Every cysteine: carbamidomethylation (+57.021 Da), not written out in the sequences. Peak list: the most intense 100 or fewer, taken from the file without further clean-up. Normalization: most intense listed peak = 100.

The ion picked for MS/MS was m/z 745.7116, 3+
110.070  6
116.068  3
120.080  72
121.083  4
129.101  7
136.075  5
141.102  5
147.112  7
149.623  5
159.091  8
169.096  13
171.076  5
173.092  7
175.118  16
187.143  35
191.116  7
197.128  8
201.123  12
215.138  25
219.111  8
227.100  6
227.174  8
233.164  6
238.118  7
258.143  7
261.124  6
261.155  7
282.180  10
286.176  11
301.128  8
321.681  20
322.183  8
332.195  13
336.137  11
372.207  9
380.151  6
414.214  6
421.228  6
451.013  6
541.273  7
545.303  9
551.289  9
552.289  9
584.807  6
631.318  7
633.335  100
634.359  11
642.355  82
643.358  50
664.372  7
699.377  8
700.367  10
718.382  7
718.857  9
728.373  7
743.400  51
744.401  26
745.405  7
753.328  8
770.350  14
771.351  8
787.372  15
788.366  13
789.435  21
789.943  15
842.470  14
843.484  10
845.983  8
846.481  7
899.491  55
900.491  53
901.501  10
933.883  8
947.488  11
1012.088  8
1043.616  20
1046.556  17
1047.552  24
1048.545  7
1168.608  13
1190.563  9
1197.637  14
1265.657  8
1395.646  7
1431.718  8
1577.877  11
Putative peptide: TSANWNLPASFFGVTPAGLER
Estimated probability: 90%
Modified residues: none | Chemical formula: C102H151N27O30 | Calculated mass: 2234.1120 Da | Mass error: +0.4 ppm | Explained intensity: 46% | Protein's organism: Toxoplasma gondii | Neutral mass: 2234.113 Da
Fragment matches:
| m/z | ion |
|---|---|
| 175.12 | y1 |
| 545.30 | y5 |
| 642.36 | y6 |
| 321.68 | y6++ |
| 743.40 | y7 |
| 372.21 | y7++ |
| 842.47 | y8 |
| 899.49 | y9 |
| 1046.56 | y10 |
| 787.37 | b7 |
| 1431.72 | y14-NH3 |
| 171.08 | b2-H2O |
| 770.35 | b7-NH3 |
| 258.14 | int GVT |
| 282.18 | int LPA |
| 414.21 | int WNL |
| 120.08 | Imm-F |
| 159.09 | Imm-W |
| 121.08 | Imm-F iso1 |
| 322.18 | y6++ iso1 |
| 643.36 | y6 iso1 |
| 744.40 | y7 iso1 |
| 745.41 | y7 iso2 |
| 771.35 | b7-NH3 iso1 |
| 900.49 | y9 iso1 |
| 901.50 | y9 iso2 |

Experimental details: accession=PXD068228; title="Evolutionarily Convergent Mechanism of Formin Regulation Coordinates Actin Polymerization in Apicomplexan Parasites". Taxonomy: Toxoplasma gondii ME49. Conditions of this sample: strain: ME49; extract: in-gel tryptic digest. Digestion was done with trypsin. Data were collected on Orbitrap Eclipse.